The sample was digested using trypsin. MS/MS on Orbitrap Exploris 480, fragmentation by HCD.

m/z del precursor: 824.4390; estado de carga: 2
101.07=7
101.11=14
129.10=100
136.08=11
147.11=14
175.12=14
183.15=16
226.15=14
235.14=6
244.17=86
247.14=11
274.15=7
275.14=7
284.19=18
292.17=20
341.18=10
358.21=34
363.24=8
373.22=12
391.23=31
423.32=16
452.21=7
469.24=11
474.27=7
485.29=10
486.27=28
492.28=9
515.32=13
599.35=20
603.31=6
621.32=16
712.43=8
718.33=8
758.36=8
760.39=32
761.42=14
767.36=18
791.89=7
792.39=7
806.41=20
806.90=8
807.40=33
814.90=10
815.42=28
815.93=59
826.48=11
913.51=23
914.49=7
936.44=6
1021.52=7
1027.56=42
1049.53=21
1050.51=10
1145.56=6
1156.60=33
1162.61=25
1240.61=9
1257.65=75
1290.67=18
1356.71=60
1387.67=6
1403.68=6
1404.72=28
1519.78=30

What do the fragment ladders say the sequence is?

The precursor m/z of 824.4390 at charge 2+ translates to a neutral mass of 1646.863 Da.

From a start of water plus a proton (19.018), the y ions read from the C-terminal end:
y1 147.11: +128.09 = K
y2 244.17: +97.06 = P
y3 358.21: +114.04 = N
y4 486.27: +128.06 = Q
y5 599.35: +113.08 = L/I
y7 826.48: +227.13 = a mass that would fit A + R, or L/I + N, or Q + V
y8 913.51: +87.03 = S
y9 1027.56: +114.05 = N
y10 1156.60: +129.04 = E
y11 1257.65: +101.05 = T
y12 1356.71: +99.06 = V
y13 1519.78: +163.07 = Y
Beyond the last y ion, up to the whole peptide (MH+): 128.09 = K

b series, reading in from the N-terminus, initial value a proton (1.007):
b2 292.17: +291.16 = a mass that would fit K + Y
b3 391.23: +99.06 = V
b4 492.28: +101.05 = T
b5 621.32: +129.04 = E
b ion 936.44: +315.12 = a mass that would fit E + W
b ion 1049.53: +113.09 = L/I
b ion 1162.61: +113.08 = L/I
b ion 1290.67: +128.06 = Q
b ion 1404.72: +114.05 = N
From the final b ion to the whole peptide (MH+ minus water): 225.14 = a mass that would fit K + P

Between the cleavages of b 936.44 and y 826.48, by the precursor mass: 114.04 = N

KYVTENSNLIQNPK is the matched peptide, and its calculated mass is 1646.863 Da. The masses do not tell L from I, so that choice is not read from the ladders.

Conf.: 0.99
Matched peaks:
mz,ion
147.11,y(1)
244.17,y(2)
358.21,y(3)
486.27,y(4)
599.35,y(5)
826.48,y(7)
913.51,y(8)
1027.56,y(9)
1156.60,y(10)
1257.65,y(11)
1356.71,y(12)
1519.78,y(13)
760.39,y(13)^2
292.17,b(2)
391.23,b(3)
492.28,b(4)
621.32,b(5)
936.44,b(8)
1049.53,b(9)
1162.61,b(10)
1290.67,b(11)
1404.72,b(12)
129.10,y(1)-H2O
226.15,y(2)-H2O
341.18,y(3)-NH3
469.24,y(4)-NH3
1240.61,y(11)-NH3
274.15,b(2)-H2O
275.14,b(2)-NH3
373.22,b(3)-H2O
474.27,b(4)-H2O
603.31,b(5)-H2O
718.33,b(6)-NH3
101.11,a(1)
363.24,a(3)
815.93,precursor-NH3^2
101.07,Imm-Q
136.08,Imm-Y